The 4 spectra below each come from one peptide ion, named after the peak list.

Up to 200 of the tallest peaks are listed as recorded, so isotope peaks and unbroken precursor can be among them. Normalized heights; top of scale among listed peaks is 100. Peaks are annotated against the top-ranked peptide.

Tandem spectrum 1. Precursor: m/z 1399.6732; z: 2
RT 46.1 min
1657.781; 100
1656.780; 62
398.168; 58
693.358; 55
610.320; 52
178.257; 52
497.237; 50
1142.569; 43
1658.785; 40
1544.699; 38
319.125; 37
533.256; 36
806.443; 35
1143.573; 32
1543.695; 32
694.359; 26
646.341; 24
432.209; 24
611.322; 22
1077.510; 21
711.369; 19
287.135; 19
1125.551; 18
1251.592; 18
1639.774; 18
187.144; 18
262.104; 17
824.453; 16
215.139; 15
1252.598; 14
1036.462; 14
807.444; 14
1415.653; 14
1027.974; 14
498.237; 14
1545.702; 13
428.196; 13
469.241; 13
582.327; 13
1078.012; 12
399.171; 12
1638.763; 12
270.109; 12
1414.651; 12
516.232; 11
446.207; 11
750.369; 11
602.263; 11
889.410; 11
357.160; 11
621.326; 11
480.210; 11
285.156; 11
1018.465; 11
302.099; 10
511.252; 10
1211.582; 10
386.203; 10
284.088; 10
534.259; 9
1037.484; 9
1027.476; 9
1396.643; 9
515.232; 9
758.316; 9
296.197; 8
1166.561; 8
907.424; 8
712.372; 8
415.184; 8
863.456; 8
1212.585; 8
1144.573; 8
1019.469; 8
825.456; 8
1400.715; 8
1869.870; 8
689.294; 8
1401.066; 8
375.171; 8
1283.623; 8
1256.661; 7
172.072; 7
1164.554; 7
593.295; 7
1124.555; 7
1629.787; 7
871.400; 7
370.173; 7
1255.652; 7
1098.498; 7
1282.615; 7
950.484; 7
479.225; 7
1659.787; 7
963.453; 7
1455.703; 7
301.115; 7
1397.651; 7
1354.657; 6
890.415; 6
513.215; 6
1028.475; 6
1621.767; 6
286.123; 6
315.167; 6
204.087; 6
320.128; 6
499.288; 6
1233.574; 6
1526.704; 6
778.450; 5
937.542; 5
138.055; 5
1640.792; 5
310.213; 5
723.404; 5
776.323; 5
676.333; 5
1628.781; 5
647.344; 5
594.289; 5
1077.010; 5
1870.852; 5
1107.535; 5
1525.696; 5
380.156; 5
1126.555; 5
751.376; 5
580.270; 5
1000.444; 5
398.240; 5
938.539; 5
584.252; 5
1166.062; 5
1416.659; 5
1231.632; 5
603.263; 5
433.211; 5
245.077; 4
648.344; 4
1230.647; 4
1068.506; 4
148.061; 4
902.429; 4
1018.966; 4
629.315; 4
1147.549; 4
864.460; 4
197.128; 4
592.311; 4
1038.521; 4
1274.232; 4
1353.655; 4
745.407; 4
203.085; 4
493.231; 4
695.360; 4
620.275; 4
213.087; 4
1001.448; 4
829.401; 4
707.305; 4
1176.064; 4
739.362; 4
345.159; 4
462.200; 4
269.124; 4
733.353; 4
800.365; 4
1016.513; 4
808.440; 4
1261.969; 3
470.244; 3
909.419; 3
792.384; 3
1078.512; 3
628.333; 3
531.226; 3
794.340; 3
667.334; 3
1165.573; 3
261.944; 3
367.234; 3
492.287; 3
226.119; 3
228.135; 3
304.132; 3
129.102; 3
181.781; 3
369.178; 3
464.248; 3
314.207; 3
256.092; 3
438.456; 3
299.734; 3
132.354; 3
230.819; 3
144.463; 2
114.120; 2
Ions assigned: 148.061 y_1, 203.085 b_2, 245.077 y_2-NH3, 262.104 y_2, 270.109 int. PDG, 285.156 int. GQV, 286.123 b_3-H2O, 296.197 int. VIT-H2O, 301.115 y_3-H2O, 302.099 y_3-NH3, 304.132 b_3, 314.207 int. VIT, 315.167 int. ATAA, 319.125 y_3, 320.128 y_3 13C, 357.160 b_4-H2O, 375.171 b_4, 386.203 int. TIGN, 398.168 int. PDGQ, 398.240 int. GQVI, 399.171 int. PDGQ 13C, 415.184 y_4-NH3, 428.196 b_5-H2O, 432.209 y_4, 433.211 y_4 13C, 446.207 b_5, 493.231 int. SYEL, 497.237 int. PDGQV, 498.237 int. PDGQV 13C, 515.232 b_6-H2O, 516.232 y_5-NH3, 533.256 y_5, 534.259 y_5 13C, 602.263 b_7-H2O, 603.263 b_7-H2O 13C, 610.320 int. PDGQVI, 611.322 int. PDGQVI 13C, 620.275 b_7, 628.333 y_6-H2O, 629.315 y_6-NH3, 646.341 y_6, 647.344 y_6 13C, 689.294 b_8-H2O, 707.305 b_8, 745.407 y_7, 776.323 b_9-H2O, 794.340 b_9, 889.410 b_10-H2O, 890.415 b_10-H2O 13C, 907.424 b_10, 963.453 b_19²⁺, 1027.476 b_20²⁺, 1027.974 b_20²⁺ 13C, 1028.475 b_20²⁺ 13C2, 1036.462 b_11, 1077.010 b_21²⁺, 1124.555 y_11-H2O, 1125.551 y_11-NH3, 1126.555 y_11-NH3 13C, 1142.569 y_11, 1143.573 y_11 13C, 1144.573 y_11 13C2, 1164.554 b_12, 1233.574 b_13-H2O, 1251.592 b_13, 1252.598 b_13 13C, 1255.652 y_12, 1256.661 y_12 13C, 1396.643 b_14-H2O, 1397.651 b_14-H2O 13C, 1414.651 b_14, 1415.653 b_14 13C, 1416.659 b_14 13C2, 1525.696 b_15-H2O, 1526.704 b_15-H2O 13C, 1543.695 b_15, 1544.699 b_15 13C, 1545.702 b_15 13C2, 1628.781 a_16, 1629.787 a_16 13C, 1638.763 b_16-H2O, 1639.774 b_16-H2O 13C, 1656.780 b_16, 1657.781 b_16 13C, 1658.785 b_16 13C2, 1659.787 b_16 13C3
Peptide candidates:
1. MATAASSSSLEKSYELPDGQVITIGNE: 99%
Molecular formula: C118H192N30O46S | Theoretical neutral mass: 2797.3328 Da | Share of listed intensity explained: 59% | Residues whose order the peaks leave open: M1-A2, P17-G19

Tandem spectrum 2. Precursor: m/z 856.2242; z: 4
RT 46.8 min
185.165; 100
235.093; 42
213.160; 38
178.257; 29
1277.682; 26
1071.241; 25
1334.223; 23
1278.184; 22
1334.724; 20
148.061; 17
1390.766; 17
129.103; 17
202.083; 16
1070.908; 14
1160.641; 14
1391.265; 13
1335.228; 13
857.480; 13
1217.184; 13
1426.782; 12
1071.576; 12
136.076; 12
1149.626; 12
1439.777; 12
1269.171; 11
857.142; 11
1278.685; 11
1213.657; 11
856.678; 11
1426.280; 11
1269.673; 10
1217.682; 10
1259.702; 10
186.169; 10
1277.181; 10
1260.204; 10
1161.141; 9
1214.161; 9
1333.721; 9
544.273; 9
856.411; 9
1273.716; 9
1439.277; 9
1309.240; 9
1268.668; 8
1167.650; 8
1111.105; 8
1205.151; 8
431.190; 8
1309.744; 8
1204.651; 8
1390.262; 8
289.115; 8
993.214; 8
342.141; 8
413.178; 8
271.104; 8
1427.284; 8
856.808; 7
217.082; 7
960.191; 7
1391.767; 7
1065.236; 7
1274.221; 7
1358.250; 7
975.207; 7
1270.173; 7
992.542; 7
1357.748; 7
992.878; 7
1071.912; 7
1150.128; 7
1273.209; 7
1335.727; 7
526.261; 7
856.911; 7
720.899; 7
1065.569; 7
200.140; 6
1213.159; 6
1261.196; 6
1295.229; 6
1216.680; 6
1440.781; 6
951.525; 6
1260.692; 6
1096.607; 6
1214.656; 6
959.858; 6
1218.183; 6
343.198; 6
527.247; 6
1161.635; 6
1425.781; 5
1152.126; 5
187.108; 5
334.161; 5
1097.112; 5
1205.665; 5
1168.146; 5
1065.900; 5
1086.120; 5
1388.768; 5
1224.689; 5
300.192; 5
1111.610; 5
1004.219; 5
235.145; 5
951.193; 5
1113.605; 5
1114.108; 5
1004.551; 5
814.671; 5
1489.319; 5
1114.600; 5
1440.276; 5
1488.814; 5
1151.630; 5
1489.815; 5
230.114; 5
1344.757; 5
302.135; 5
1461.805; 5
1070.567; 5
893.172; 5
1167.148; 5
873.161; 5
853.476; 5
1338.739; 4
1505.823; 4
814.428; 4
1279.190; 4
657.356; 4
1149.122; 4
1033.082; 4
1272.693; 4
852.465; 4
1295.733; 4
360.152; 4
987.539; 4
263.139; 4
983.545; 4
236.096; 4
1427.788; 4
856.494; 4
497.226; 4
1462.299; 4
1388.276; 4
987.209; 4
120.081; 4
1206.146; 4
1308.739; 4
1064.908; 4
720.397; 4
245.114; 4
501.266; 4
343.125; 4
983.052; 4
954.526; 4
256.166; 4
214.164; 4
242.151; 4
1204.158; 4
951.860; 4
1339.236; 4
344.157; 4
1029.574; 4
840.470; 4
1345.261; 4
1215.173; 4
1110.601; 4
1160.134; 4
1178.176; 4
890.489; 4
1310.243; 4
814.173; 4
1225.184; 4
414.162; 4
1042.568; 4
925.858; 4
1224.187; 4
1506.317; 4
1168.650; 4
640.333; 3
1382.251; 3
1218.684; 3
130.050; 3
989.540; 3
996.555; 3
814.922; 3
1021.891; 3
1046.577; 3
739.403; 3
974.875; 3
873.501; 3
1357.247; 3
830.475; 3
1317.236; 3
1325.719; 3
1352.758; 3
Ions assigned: 120.081 immonium F, 130.050 y_1-H2O, 136.076 immonium Y, 148.061 y_1, 185.165 a_2, 186.169 a_2 13C, 213.160 b_2, 214.164 b_2 13C, 217.082 y_2-H2O, 230.114 int. SAA, 235.093 y_2, 236.096 y_2 13C, 256.166 int. AAL, 271.104 int. SNS-H2O, 289.115 int. SNS, 300.192 b_3, 334.161 y_3, 343.198 int. SAAL, 344.157 int. NSAA, 360.152 int. SNSA, 497.226 y_4, 501.266 b_5, 720.397 y_12²⁺, 720.899 y_12²⁺ 13C, 739.403 b_8-NH3, 852.465 b_9-NH3, 853.476 b_9-NH3 13C, 954.526 y_16-NH3²⁺, 983.052 b_19-H2O²⁺, 983.545 b_19-H2O²⁺ 13C, 1070.567 y_29³⁺, 1070.908 y_29³⁺ 13C, 1071.241 y_29³⁺ 13C2, 1071.576 y_29³⁺ 13C3, 1113.605 y_19²⁺, 1114.108 y_19²⁺ 13C, 1114.600 y_19²⁺ 13C2, 1149.122 y_20²⁺, 1149.626 y_20²⁺ 13C, 1150.128 y_20²⁺ 13C2, 1204.158 y_21-H2O²⁺, 1204.651 y_21-NH3²⁺, 1205.151 y_21-NH3²⁺ 13C, 1213.159 y_21²⁺, 1213.657 y_21²⁺ 13C, 1214.161 y_21²⁺ 13C2, 1214.656 y_21²⁺ 13C3, 1268.668 y_22-NH3²⁺, 1269.171 y_22-NH3²⁺ 13C, 1269.673 y_22-NH3²⁺ 13C2, 1270.173 y_22-NH3²⁺ 13C3, 1277.181 y_22²⁺, 1277.682 y_22²⁺ 13C, 1278.184 y_22²⁺ 13C2, 1278.685 y_22²⁺ 13C3, 1333.721 y_23²⁺, 1334.223 y_23²⁺ 13C, 1334.724 y_23²⁺ 13C2, 1335.228 y_23²⁺ 13C3, 1390.262 y_24²⁺, 1390.766 y_24²⁺ 13C, 1391.265 y_24²⁺ 13C2, 1391.767 y_24²⁺ 13C3, 1425.781 y_25²⁺, 1426.280 y_25²⁺ 13C, 1426.782 y_25²⁺ 13C2, 1427.284 y_25²⁺ 13C3
Peptide candidates:
1. LVSNSAALIQQATTVKNKDIRKFLDGIYVSE: 99%
Molecular formula: C152H253N41O48 | Theoretical neutral mass: 3420.8617 Da | Share of listed intensity explained: 48% | Source protein: Large ribosomal subunit protein uL6 (RPL9, P32969) | Location: 153-183 | Residues whose order the peaks leave open: L1-V2, N4-S5, T13-D19, I20-I27

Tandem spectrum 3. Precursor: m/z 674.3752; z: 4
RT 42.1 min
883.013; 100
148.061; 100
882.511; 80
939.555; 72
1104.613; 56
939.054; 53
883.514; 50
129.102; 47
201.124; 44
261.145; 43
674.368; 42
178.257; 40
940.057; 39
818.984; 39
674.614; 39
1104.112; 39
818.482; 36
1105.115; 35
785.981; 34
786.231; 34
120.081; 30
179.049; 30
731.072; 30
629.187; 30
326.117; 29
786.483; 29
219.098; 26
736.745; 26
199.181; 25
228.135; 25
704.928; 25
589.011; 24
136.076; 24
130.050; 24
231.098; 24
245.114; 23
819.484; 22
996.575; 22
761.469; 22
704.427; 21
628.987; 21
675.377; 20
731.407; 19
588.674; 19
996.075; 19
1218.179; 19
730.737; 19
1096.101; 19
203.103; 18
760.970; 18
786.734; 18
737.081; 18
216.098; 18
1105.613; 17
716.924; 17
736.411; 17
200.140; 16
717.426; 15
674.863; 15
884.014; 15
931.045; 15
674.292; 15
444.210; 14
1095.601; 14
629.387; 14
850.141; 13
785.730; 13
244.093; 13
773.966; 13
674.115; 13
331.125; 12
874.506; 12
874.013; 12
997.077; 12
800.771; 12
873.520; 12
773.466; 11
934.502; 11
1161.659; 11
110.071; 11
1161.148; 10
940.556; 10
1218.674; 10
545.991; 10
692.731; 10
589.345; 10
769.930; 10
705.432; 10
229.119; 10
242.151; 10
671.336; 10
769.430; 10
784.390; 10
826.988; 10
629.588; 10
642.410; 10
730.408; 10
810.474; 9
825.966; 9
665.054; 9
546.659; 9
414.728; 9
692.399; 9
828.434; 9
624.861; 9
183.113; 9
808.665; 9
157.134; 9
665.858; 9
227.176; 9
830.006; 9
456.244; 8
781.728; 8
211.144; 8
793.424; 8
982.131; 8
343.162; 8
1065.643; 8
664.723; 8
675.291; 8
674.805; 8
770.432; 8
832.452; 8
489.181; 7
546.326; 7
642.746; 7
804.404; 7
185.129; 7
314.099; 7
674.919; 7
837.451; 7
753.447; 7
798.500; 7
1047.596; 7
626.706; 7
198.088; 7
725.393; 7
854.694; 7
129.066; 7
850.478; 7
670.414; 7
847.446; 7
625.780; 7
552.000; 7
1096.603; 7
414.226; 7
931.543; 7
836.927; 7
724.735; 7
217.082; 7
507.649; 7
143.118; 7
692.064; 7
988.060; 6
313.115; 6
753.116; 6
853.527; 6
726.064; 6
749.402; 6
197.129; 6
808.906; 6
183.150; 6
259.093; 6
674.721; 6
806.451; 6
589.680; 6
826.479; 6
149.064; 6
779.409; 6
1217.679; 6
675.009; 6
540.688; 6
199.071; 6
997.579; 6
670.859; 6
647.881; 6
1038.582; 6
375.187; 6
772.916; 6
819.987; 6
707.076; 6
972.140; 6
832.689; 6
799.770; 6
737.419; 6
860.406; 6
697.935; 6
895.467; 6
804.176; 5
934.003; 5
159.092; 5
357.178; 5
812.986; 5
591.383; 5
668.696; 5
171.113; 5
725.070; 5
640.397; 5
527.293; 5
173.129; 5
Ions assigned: 130.050 y_1-H2O, 148.061 y_1, 149.064 y_1 13C, 199.181 a_2, 227.176 b_2, 261.145 y_2, 313.115 int. NTD-H2O, 331.125 int. NTD, 343.162 int. IND, 357.178 y_3-H2O, 375.187 y_3, 444.210 int. INTD, 456.244 b_4, 507.649 b_13³⁺, 545.991 b_14³⁺, 546.326 b_14³⁺ 13C, 546.659 b_14³⁺ 13C2, 588.674 b_15³⁺, 589.011 b_15³⁺ 13C, 589.345 b_15³⁺ 13C2, 589.680 b_15³⁺ 13C3, 640.397 b_11²⁺, 704.427 b_12²⁺, 704.928 b_12²⁺ 13C, 705.432 b_12²⁺ 13C2, 736.411 b_19³⁺, 736.745 b_19³⁺ 13C, 737.081 b_19³⁺ 13C2, 737.419 b_19³⁺ 13C3, 760.970 b_13²⁺, 761.469 b_13²⁺ 13C, 818.482 b_14²⁺, 818.984 b_14²⁺ 13C, 819.484 b_14²⁺ 13C2, 819.987 b_14²⁺ 13C3, 853.527 b_7, 882.511 b_15²⁺, 883.013 b_15²⁺ 13C, 883.514 b_15²⁺ 13C2, 884.014 b_15²⁺ 13C3, 939.054 b_16²⁺, 939.555 b_16²⁺ 13C, 940.057 b_16²⁺ 13C2, 940.556 b_16²⁺ 13C3, 996.075 b_17²⁺, 996.575 b_17²⁺ 13C, 997.077 b_17²⁺ 13C2, 997.579 b_17²⁺ 13C3, 1095.601 b_19-NH3²⁺, 1096.101 b_19-NH3²⁺ 13C, 1096.603 b_19-NH3²⁺ 13C2, 1104.112 b_19²⁺, 1104.613 b_19²⁺ 13C, 1105.115 b_19²⁺ 13C2, 1105.613 b_19²⁺ 13C3, 1217.679 b_21²⁺
Peptide candidates:
1. LINDRLKKANLQIDQINTDLNLE: 99%
Molecular formula: C116H200N34O39 | Theoretical neutral mass: 2693.4712 Da | Share of listed intensity explained: 43% | Source protein: Myosin-9 (MYH9, P35579) | Location: 1747-1769 | Residues whose order the peaks leave open: N3-D4, R5-K7, K8-L11, T18-D19

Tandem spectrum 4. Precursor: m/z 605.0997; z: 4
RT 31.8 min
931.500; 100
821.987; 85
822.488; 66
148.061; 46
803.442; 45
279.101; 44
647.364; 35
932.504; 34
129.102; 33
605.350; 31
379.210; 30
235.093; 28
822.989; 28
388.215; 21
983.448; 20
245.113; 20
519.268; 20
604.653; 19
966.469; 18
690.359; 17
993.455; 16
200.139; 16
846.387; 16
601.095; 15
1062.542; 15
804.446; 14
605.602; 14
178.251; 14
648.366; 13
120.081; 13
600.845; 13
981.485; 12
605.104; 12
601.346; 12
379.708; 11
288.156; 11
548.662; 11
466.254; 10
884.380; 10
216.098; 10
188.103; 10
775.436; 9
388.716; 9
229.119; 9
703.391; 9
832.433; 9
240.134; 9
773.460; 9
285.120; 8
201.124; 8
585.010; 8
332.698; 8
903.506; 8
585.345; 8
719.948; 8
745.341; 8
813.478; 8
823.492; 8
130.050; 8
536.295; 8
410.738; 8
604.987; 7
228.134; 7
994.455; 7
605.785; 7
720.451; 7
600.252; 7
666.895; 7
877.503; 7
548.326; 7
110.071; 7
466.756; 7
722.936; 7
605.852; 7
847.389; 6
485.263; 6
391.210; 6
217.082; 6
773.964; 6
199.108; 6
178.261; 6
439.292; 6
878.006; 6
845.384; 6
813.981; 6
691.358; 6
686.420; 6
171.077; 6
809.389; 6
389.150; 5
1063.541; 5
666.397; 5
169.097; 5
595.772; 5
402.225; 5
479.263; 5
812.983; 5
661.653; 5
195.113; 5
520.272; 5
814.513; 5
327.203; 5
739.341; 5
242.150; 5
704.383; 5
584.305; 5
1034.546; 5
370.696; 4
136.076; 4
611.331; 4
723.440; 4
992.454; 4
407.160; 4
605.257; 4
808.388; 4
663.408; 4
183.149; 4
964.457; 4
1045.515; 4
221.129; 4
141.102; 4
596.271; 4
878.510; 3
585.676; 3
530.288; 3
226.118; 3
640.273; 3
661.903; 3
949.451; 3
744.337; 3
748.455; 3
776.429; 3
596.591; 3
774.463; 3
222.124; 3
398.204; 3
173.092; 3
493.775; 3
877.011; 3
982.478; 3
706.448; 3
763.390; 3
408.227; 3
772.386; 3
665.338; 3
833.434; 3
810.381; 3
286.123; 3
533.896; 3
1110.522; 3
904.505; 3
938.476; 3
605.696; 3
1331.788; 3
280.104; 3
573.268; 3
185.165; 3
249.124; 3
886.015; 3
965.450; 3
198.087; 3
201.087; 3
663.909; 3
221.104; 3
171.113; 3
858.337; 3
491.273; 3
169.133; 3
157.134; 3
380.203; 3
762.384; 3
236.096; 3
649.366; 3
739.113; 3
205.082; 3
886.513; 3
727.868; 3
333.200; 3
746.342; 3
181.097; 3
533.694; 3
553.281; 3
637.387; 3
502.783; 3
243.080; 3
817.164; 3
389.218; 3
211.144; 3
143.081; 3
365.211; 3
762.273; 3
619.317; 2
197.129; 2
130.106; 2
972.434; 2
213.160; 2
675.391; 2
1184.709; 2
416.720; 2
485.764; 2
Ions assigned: 120.081 immonium F, 130.050 y_1-H2O, 136.076 immonium Y, 148.061 y_1, 205.082 y_2, 379.210 b_6-H2O²⁺, 379.708 b_6-H2O²⁺ 13C, 388.215 b_6²⁺, 388.716 b_6²⁺ 13C, 389.218 int. IFQ, 391.210 b_3, 491.273 a_4, 519.268 b_4, 520.272 b_4 13C, 548.326 y_14³⁺, 548.662 y_14³⁺ 13C, 600.845 p-NH3⁴⁺, 601.095 p-NH3⁴⁺ 13C, 601.346 p-NH3⁴⁺ 13C2, 605.104 p⁴⁺, 605.350 p⁴⁺ 13C, 605.602 p⁴⁺ 13C2, 605.852 p⁴⁺ 13C3, 647.364 b_5, 648.366 b_5 13C, 649.366 b_5 13C2, 666.397 y_11²⁺, 666.895 y_11²⁺ 13C, 686.420 y_6, 722.936 y_12²⁺, 723.440 y_12²⁺ 13C, 773.460 y_13²⁺, 773.964 y_13²⁺ 13C, 774.463 y_13²⁺ 13C2, 812.983 y_14-H2O²⁺, 813.478 y_14-NH3²⁺, 813.981 y_14-NH3²⁺ 13C, 814.513 y_7, 821.987 y_14²⁺, 822.488 y_14²⁺ 13C, 822.989 y_14²⁺ 13C2, 823.492 y_14²⁺ 13C3, 877.011 y_15-H2O²⁺, 877.503 y_15-NH3²⁺, 878.006 y_15-NH3²⁺ 13C, 878.510 y_15-NH3²⁺ 13C2, 886.015 y_15²⁺, 886.513 y_15²⁺ 13C, 1184.709 y_10, 1331.788 y_11
Peptide candidates:
1. RAYQKQPTIFQNKKRVLLGE: 99%
Molecular formula: C109H181N33O29 | Theoretical neutral mass: 2416.3703 Da | Share of listed intensity explained: 37% | Source protein: Small ribosomal subunit protein uS17 (RPS11, P62280) | Location: 8-27 | Residues whose order the peaks leave open: R1-Y3, Q11-K13, R15-L18

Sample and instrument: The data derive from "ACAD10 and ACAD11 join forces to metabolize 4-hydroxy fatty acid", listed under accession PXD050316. Source species: Homo sapiens. Sample conditions: material: cell lysate affinity pull-down; extract: anti-HA pull-down. Cleavage enzyme: Glu-C. Which instrument and fragmentation? Orbitrap Fusion Lumos and HCD.